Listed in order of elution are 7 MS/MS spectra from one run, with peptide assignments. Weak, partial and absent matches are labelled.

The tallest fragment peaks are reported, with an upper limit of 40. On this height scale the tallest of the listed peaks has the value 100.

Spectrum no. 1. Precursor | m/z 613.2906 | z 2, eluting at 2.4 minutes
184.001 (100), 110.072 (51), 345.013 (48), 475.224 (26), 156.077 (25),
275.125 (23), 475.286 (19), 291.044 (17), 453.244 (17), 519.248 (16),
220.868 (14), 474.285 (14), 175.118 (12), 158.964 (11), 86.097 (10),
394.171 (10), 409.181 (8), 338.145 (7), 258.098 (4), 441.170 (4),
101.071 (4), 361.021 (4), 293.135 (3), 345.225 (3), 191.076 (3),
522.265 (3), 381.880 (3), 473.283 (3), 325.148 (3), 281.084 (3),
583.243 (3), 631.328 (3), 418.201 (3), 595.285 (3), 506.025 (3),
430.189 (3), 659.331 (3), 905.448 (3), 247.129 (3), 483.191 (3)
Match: none found
Measured neutral mass: 1224.567 Da

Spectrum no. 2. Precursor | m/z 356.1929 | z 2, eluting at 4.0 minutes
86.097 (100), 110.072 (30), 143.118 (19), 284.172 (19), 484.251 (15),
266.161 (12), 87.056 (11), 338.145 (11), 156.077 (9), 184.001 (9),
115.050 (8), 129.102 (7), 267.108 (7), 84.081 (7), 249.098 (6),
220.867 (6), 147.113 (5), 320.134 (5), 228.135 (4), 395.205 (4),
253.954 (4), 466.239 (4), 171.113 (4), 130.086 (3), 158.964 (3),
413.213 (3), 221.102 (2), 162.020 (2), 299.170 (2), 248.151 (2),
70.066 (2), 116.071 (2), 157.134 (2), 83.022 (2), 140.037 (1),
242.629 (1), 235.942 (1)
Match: NPPAQGK
Probability: 0.85
Modified residues: none | Monoisotopic mass: 710.3711 Da | Measured neutral mass: 710.371 Da
Annotation:
- 147.113: y1
- 299.170: y6++
- 129.102: y1-H2O
- 130.086: y1-NH3
- 87.056: a1
- 70.066: P immonium
- 84.081: K-NH3 immonium

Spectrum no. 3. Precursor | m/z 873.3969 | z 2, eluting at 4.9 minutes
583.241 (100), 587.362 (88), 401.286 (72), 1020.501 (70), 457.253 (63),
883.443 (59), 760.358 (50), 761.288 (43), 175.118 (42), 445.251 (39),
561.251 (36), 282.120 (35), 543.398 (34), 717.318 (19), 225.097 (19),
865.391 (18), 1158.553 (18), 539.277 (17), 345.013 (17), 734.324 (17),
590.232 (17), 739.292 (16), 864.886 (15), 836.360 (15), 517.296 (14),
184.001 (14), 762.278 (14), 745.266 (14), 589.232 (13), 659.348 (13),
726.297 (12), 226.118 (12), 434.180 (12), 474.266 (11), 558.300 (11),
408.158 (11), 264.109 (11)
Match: SGHSGYHHSHTTPQGR
Probability: 0.99
Modified residues: none | Monoisotopic mass: 1744.7778 Da | Measured neutral mass: 1744.779 Da
Annotation:
- 175.118: y1
- 457.253: y4
- 558.300: y5
- 659.348: y6
- 883.443: y8
- 1020.501: y9
- 282.120: b3
- 589.232: b6
- 726.297: b7
- 264.109: b3-H2O
- 408.158: b5-H2O
- 864.886: precursor-NH3++
- 865.391: precursor-NH3++ M+1

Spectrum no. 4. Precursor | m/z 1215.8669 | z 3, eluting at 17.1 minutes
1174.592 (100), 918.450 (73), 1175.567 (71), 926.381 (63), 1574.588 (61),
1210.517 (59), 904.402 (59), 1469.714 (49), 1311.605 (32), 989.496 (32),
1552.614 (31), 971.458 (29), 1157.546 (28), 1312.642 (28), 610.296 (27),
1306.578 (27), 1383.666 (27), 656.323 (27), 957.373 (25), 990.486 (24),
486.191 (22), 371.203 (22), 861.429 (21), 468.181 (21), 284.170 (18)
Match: GSSGSQVTNSEGHSEDSDTQSVSAHGQAGPHQQSHK
Probability: 0.90
Modified residues: none | Monoisotopic mass: 3644.5708 Da | Measured neutral mass: 3644.579 Da
Annotation:
- 284.170: y2
- 371.203: y3
- 861.429: y7
- 918.450: y8
- 989.496: y9
- 1174.592: y11
- 1311.605: y12
- 656.323: y12++
- 1469.714: y14
- 1306.578: y25++
- 610.296: y5-NH3
- 1157.546: y11-NH3
- 486.191: b6-H2O
- 1210.517: b13-H2O

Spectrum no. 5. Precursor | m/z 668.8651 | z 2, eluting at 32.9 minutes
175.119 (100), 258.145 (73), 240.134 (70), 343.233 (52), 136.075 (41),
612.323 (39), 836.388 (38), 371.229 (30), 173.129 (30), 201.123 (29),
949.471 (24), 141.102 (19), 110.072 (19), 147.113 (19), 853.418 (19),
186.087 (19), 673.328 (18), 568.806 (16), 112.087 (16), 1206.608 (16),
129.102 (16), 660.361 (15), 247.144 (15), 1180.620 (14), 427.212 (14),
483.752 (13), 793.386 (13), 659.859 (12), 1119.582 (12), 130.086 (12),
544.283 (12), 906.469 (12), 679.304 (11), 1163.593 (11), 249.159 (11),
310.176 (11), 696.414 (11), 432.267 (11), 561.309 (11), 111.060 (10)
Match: unassigned
Measured neutral mass: 1335.716 Da

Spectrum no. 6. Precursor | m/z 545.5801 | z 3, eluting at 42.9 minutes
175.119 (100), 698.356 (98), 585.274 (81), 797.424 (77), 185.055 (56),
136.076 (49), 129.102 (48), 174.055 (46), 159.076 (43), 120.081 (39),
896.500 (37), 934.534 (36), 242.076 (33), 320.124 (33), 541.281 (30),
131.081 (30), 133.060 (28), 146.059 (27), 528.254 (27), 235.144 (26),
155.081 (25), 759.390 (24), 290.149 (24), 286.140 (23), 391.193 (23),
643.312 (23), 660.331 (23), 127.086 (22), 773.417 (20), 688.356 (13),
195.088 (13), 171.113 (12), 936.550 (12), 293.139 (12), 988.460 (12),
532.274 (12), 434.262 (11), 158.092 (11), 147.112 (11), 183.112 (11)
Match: unidentified
Measured neutral mass: 1633.718 Da
Some peaks fit a peptide that may have been co-isolated: LGDVYVNDAFGTAHR (3+, m/z 545.60): b2 171.113, y1 175.119, b3 286.140, y5 541.281, y6 688.356, y7 759.390, y9 988.460

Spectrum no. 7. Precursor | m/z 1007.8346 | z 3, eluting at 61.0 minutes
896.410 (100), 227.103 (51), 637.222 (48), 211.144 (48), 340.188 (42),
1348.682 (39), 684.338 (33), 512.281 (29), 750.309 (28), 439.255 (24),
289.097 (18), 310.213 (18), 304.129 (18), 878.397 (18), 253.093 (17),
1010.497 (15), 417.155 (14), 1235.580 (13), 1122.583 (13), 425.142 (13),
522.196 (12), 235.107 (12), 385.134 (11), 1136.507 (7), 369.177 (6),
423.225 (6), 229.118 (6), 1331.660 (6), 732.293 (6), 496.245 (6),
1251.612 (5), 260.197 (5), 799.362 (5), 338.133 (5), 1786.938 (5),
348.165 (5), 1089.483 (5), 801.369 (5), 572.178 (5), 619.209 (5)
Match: unknown
Measured neutral mass: 3020.482 Da

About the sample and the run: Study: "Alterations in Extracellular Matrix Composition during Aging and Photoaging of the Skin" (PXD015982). The sample material stems from Homo sapiens. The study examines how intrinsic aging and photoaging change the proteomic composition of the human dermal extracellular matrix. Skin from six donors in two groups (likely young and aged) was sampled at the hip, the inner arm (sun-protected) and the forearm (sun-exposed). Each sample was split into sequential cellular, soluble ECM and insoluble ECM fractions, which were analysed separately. Cryo-milled skin was extracted step-wise into a cellular fraction (NaCl/CHAPS), a soluble ECM fraction (chaotrope) and an insoluble ECM fraction (CNBr digest). Each fraction was digested by FASP with trypsin and analysed by nanoLC C18 120-min gradient on an LTQ Orbitrap Velos with top-20 CID. The sample: material: skin, inner arm (sun-protected); extract: cellular fraction (NaCl/CHAPS). The enzyme used for digestion was trypsin. The peptides were measured on LTQ Orbitrap Velos.